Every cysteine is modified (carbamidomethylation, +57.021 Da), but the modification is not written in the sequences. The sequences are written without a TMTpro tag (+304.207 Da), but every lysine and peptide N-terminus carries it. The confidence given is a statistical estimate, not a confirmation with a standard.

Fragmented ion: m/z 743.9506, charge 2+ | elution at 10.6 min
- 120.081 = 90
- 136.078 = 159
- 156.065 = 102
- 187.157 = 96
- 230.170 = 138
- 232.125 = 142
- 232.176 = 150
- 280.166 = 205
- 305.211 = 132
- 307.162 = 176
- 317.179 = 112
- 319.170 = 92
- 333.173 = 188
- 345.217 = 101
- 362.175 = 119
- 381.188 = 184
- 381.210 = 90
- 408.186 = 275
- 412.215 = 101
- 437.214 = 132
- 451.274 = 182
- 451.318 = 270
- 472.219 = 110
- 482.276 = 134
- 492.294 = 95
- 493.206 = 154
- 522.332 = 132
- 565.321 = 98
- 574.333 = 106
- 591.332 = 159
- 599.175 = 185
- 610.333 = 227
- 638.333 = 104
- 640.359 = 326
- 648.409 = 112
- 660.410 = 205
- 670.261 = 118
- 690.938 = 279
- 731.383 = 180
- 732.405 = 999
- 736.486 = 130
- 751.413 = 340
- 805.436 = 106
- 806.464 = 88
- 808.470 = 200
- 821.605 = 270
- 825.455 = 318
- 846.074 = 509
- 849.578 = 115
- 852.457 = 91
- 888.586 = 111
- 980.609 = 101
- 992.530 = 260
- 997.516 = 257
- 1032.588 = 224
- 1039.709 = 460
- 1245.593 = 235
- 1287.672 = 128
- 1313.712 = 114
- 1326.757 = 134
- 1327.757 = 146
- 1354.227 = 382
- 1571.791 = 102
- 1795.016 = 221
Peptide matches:
  WM(+15.99)LTLAK (0.80)
  W(+15.99)MLTLAK (0.10)
These differ only in where the modification sits.
Observed mass: 1485.887 Da
Marked peaks, assuming the first:
tag ion: 305.211
y1: 451.318
b2-CH4SO: 574.333
a2: 610.333
b2: 638.333
y4: 736.486
b3: 751.413
y5: 849.578
b4: 852.457

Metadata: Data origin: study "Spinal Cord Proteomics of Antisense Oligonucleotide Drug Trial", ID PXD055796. Sample origin: Homo sapiens. Conditions of this sample: run type: fraction series; material: spinal cord tissue; extract: high-pH reversed-phase peptide fraction; fraction: 55. Proteins were subjected to digestion with trypsin. The fragmentation method was HCD, and the measurements were made on Orbitrap Astral.